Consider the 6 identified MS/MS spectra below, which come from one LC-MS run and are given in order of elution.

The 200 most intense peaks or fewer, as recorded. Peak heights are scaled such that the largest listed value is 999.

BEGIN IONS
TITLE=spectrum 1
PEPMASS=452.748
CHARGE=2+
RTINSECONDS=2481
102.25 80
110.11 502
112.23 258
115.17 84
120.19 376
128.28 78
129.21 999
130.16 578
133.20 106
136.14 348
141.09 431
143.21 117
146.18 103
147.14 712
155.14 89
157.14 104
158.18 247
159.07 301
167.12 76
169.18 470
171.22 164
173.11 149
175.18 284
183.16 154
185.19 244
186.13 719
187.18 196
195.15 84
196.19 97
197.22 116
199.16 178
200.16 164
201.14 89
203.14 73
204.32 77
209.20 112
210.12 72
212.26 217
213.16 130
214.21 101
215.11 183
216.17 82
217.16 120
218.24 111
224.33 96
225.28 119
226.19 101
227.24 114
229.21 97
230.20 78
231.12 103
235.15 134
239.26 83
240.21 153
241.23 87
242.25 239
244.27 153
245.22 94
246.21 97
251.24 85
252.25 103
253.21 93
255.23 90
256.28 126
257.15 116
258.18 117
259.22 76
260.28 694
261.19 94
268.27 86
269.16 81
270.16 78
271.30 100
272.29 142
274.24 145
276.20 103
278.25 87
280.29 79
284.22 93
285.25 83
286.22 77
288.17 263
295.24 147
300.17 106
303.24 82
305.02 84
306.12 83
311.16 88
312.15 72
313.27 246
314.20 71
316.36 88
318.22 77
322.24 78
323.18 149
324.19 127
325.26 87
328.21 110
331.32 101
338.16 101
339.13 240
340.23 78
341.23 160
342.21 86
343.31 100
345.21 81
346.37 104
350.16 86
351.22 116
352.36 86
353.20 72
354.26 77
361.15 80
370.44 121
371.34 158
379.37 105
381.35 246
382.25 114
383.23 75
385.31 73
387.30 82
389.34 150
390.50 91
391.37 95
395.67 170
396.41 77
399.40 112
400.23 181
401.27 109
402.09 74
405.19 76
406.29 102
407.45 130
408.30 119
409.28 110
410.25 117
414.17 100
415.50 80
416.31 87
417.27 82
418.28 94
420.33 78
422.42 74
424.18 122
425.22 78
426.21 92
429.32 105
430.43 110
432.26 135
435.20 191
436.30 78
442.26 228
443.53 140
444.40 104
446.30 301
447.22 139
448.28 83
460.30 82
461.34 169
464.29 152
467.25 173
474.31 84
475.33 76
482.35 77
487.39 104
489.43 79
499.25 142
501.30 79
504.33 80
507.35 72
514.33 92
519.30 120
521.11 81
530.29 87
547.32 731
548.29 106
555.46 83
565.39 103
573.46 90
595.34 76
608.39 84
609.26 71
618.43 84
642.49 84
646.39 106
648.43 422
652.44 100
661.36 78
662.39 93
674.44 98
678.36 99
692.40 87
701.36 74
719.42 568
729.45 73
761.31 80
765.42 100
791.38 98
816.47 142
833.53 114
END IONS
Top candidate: ANATTWLK
Confidence: 0.99
Modifications: none
Elemental formula: C41H65N11O12
Calculated monoisotopic mass: 903.4814 Da
Share of listed intensity explained: 24%
Matched peaks:
- 129.21: y1-H2O
- 547.32: y4
- 186.13: b2
- 147.14: y1
- 260.28: y2
- 719.42: y6
- 169.18: b2-NH3
- 648.43: y5
- 446.30: y3
- 159.07: immonium W
- 242.25: y2-H2O
- 442.26: b5-NH3
- 257.15: b3
- 833.53: y7
- 548.29: y4 13C
- 701.36: y6-H2O

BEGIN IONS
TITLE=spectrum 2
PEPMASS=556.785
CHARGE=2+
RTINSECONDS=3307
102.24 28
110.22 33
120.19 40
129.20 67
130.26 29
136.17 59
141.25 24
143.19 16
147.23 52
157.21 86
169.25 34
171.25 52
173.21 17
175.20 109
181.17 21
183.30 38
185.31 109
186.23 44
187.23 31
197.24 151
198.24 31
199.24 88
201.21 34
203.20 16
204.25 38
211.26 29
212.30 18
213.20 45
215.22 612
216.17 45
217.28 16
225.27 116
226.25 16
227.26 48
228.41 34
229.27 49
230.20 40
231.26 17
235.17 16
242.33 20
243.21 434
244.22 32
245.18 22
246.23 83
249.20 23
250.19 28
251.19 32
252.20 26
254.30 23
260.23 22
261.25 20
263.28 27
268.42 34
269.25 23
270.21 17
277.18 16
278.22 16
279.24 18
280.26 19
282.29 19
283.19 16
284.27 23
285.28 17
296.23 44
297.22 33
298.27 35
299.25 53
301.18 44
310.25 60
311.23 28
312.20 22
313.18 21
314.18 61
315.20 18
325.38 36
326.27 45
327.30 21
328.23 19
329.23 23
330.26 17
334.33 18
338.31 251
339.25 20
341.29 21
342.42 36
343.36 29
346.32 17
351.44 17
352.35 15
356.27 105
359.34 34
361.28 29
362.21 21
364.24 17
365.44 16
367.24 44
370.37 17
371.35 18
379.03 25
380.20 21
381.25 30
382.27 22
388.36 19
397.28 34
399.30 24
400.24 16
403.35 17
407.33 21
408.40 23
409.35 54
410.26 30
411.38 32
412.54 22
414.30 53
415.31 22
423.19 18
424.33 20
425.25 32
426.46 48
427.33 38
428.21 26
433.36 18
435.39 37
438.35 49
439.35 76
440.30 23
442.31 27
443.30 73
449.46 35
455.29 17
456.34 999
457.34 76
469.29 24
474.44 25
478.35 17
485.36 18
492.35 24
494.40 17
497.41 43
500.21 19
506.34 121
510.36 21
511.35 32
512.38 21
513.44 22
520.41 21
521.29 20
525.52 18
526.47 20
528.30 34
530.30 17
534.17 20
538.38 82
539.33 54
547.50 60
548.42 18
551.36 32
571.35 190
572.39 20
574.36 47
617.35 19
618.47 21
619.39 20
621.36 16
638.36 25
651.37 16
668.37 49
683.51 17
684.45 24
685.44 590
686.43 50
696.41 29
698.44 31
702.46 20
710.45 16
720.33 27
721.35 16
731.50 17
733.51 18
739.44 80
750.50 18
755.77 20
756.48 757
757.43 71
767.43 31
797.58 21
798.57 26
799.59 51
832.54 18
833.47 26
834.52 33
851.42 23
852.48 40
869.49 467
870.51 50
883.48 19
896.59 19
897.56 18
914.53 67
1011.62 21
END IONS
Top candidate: TPDTFLAYGK
Confidence: 0.90
Modifications: none
Elemental formula: C52H77N11O16
Calculated monoisotopic mass: 1111.5550 Da
Share of listed intensity explained: 6%
Matched peaks:
- 506.34: y9++
- 199.24: b2
- 914.53: y8
- 314.18: b3
- 136.17: immonium Y
- 147.23: y1
- 438.35: y4
- 367.24: y3
- 204.25: y2
- 551.36: y5
- 698.44: y6
- 181.17: b2-H2O

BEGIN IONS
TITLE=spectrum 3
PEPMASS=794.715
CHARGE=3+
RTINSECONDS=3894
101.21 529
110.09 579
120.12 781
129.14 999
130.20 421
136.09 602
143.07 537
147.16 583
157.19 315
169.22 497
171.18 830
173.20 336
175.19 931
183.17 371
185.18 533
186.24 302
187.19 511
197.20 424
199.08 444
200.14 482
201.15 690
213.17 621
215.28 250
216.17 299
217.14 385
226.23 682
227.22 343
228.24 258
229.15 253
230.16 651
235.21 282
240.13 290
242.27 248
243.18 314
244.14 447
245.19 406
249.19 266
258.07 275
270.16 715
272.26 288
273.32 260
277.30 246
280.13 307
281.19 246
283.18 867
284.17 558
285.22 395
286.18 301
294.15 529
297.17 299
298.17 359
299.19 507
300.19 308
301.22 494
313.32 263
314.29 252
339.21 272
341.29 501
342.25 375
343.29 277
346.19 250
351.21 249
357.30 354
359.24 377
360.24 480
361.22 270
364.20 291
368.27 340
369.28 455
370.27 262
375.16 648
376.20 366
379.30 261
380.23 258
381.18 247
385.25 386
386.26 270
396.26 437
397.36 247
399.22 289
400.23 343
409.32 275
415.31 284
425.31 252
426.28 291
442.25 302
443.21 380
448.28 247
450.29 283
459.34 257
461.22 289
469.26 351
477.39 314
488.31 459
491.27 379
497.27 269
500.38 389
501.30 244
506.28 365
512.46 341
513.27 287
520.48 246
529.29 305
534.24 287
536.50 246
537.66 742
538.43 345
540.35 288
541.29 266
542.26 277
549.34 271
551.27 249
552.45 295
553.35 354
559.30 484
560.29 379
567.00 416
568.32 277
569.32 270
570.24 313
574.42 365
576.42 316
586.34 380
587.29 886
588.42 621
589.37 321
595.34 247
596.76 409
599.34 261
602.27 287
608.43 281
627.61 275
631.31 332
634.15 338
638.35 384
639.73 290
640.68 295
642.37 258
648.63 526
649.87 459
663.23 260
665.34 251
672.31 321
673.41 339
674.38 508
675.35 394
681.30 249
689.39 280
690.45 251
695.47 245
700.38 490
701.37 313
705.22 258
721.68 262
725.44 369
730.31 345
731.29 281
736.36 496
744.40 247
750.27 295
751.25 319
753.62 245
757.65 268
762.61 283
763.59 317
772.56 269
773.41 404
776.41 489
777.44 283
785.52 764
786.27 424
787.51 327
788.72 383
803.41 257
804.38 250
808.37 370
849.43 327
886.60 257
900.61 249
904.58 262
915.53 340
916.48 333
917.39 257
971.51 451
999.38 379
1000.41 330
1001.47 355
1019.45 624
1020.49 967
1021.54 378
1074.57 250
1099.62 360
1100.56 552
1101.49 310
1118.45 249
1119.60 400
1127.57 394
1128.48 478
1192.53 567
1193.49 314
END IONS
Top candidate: DPFTLTEHDNKLYGLGTADM(+15.99)K
Confidence: 0.99
Modifications: oxidation on M20
Elemental formula: C104H160N26O36S
Calculated monoisotopic mass: 2381.1209 Da
Share of listed intensity explained: 10%
Matched peaks:
- 120.12: immonium F
- 213.17: b2
- 136.09: immonium Y
- 147.16: y1
- 110.09: immonium H
- 185.18: a2
- 294.15: y2
- 360.24: b3
- 971.51: y9
- 638.35: y6
- 808.37: y8
- 574.42: b5
- 751.25: y7
- 461.22: b4
- 409.32: y3
- 721.68: y13++
- 1118.45: b20++

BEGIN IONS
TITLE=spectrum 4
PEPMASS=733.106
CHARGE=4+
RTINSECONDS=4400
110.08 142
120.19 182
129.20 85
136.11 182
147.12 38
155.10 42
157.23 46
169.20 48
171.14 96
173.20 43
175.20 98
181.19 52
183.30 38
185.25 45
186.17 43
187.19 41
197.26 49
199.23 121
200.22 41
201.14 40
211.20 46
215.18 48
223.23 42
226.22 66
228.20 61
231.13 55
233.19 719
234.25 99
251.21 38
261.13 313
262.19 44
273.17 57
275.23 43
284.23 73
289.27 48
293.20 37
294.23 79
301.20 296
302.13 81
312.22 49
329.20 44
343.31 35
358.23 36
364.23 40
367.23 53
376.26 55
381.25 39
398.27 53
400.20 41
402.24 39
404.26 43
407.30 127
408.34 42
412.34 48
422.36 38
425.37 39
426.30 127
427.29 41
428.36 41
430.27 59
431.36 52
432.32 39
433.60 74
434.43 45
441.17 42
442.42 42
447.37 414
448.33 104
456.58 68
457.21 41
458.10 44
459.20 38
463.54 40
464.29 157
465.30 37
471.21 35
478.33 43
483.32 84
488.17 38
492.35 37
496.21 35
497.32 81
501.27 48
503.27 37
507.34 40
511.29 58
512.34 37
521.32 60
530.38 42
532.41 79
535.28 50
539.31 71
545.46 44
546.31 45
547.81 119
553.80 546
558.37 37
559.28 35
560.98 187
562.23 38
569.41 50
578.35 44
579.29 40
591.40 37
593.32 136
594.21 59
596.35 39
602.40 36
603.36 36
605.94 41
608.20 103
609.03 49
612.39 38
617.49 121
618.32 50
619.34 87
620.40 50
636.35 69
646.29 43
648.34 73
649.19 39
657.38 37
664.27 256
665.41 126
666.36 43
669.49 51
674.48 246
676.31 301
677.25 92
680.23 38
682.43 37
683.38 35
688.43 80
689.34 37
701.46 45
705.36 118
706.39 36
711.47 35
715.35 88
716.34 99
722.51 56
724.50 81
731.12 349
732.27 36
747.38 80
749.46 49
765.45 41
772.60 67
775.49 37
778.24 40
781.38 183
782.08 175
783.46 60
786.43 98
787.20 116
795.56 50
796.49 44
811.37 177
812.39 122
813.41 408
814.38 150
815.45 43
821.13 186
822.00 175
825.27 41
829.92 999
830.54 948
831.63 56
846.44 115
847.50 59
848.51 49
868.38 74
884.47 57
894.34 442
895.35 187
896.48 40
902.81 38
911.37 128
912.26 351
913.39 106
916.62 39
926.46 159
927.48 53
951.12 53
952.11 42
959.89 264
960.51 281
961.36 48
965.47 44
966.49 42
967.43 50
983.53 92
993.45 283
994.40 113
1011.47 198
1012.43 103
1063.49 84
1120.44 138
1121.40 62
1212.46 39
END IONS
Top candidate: YHYEAFTVPYPTLNLGHIHGGDASNR
Confidence: 0.99
Modifications: none
Elemental formula: C133H189N37O39
Calculated monoisotopic mass: 2928.3943 Da
Share of listed intensity explained: 44%
Matched peaks:
- 829.92: y16++
- 553.80: y16+++
- 894.34: b7-H2O
- 447.37: y4
- 813.41: y8
- 912.26: b7
- 676.31: y7
- 301.20: b2
- 993.45: b8-H2O or b17-H2O++
- 959.89: y18++
- 664.27: b5
- 674.48: y13++
- 1011.47: b8
- 895.35: b7-H2O 13C
- 560.98: y11++
- 821.13: y16-H2O++
- 781.38: y15++
- 120.19: immonium F
- 136.11: immonium Y
- 811.37: b6
- 926.46: y9
- 464.29: b3
- 814.38: y8 13C
- 110.08: immonium H
- 1120.44: y11
- 593.32: b4
- 911.37: y17++
- 407.30: y8++
- 665.41: b5 13C
- 617.49: y12++
- 913.39: b7 13C
- 448.33: y4 13C
- 1012.43: b8 13C
- 175.20: y1
- 677.25: y7 13C
- 619.34: y6
- 1063.49: y10
- 1121.40: y11 13C
- 594.21: b4 13C
- 376.26: y3
- 927.48: y9 13C
- 289.27: y2
- 562.23: y5
- 465.30: b3 13C

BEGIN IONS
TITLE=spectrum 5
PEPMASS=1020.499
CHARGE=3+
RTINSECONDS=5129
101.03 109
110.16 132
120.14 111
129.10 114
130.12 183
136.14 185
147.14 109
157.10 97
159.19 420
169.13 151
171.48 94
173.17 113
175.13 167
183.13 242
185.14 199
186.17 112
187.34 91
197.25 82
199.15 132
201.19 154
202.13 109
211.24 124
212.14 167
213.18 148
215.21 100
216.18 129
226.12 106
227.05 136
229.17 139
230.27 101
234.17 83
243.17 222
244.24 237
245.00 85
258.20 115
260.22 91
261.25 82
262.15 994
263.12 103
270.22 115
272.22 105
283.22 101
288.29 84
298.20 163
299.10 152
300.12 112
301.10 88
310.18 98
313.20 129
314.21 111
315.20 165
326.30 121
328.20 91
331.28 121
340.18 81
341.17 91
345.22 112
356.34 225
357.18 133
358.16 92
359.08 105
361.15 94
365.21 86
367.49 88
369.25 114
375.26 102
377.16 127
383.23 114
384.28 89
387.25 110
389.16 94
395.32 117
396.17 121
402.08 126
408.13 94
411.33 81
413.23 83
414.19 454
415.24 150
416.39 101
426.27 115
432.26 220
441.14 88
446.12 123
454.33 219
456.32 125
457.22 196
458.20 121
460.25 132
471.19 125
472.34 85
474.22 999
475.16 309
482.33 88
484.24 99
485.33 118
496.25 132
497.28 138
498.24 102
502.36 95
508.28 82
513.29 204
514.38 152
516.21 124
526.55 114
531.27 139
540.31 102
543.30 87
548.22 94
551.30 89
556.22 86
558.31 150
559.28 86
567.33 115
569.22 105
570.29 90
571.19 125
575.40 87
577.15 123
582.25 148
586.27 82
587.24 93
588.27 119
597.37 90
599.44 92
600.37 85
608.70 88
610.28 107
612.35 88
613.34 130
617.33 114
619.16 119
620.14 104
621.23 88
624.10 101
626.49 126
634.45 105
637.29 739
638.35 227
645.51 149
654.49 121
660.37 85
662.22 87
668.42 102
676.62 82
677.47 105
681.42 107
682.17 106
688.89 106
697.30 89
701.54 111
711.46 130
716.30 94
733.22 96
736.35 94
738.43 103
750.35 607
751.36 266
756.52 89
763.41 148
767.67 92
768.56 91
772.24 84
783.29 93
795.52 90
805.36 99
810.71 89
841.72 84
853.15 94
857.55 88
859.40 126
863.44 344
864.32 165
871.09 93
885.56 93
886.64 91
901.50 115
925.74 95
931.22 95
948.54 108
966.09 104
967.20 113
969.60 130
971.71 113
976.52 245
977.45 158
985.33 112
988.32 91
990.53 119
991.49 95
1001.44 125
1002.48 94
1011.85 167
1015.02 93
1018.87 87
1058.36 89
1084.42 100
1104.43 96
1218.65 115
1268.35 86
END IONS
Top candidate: DSQTVNAGNNPITWQSGANQLILYPDSR
Confidence: 0.99
Modifications: none
Elemental formula: C131H203N39O46
Calculated monoisotopic mass: 3058.4744 Da
Share of listed intensity explained: 27%
Matched peaks:
- 474.22: y4
- 262.15: y2
- 637.29: y5
- 750.35: y6
- 414.19: b4-H2O
- 159.19: immonium W
- 863.44: y7
- 475.16: y4 13C
- 751.36: y6 13C
- 976.52: y8
- 638.35: y5 13C
- 432.26: b4 or y7++
- 136.14: immonium Y
- 175.13: y1
- 864.32: y7 13C
- 977.45: y8 13C
- 415.24: b4-H2O 13C
- 531.27: b5
- 377.16: y3
- 1001.44: b10
- 1218.65: y10
- 716.30: b7
- 1002.48: b10 13C
- 857.55: b16++

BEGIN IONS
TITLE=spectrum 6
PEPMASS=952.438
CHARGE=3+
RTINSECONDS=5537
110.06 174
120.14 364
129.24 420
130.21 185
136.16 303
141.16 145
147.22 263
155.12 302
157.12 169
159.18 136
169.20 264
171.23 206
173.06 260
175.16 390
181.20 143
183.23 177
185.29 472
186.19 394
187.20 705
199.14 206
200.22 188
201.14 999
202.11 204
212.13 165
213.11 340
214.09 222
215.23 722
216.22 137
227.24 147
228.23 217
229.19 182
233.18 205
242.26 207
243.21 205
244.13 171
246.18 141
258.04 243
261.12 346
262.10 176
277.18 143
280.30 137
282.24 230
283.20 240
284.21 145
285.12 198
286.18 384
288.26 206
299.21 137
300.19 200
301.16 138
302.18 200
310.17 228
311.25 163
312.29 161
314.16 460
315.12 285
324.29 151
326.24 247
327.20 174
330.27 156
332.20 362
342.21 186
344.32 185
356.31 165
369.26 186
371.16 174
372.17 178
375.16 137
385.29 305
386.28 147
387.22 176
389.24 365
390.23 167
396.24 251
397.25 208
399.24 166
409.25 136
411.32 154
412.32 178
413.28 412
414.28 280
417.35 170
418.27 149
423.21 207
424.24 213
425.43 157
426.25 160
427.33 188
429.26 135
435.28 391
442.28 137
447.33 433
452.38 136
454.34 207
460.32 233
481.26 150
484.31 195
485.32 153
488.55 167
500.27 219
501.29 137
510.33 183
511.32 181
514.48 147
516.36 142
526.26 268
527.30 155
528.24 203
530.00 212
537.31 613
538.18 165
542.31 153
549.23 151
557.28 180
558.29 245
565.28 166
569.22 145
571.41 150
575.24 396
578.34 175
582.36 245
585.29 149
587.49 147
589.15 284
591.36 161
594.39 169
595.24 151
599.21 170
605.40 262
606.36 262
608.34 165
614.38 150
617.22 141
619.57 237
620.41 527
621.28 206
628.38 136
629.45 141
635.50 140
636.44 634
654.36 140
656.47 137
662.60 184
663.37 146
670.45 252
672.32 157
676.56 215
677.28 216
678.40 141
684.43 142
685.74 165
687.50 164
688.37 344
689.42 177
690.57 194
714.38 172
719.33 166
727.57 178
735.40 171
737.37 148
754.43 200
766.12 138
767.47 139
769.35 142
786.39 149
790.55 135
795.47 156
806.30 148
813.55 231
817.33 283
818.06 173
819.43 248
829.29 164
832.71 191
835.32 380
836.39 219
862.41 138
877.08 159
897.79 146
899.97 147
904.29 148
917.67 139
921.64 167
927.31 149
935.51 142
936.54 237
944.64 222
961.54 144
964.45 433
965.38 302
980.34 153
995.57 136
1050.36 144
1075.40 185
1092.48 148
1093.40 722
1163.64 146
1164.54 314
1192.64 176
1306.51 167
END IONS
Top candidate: DIPGFC(+57.02)TFM(+15.99)EHDLLAQETEGLPYR
Confidence: 0.98
Modifications: carbamidomethylation on C6 and oxidation on M9
Elemental formula: C126H187N31O41S2
Calculated monoisotopic mass: 2854.2942 Da
Share of listed intensity explained: 11%
Matched peaks:
- 201.14: a2
- 964.45: y8
- 435.28: y3
- 175.16: y1
- 835.32: y7
- 120.14: immonium F
- 136.16: immonium Y
- 965.38: y8 13C
- 605.40: y5
- 326.24: b3
- 836.39: y7 13C
- 110.06: immonium H
- 1092.48: y9
- 1163.64: y10 or y19++
- 790.55: b13++

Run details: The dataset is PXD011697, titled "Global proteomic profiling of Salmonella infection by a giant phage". Sample from Salmonella phage SPN3US. Experimental condition: material: cells; medium: M9CA medium with glucose. Digestion protease: trypsin. Instrument of acquisition: Orbitrap Fusion Lumos. Expect fragment mass errors of up to 0.5 m/z.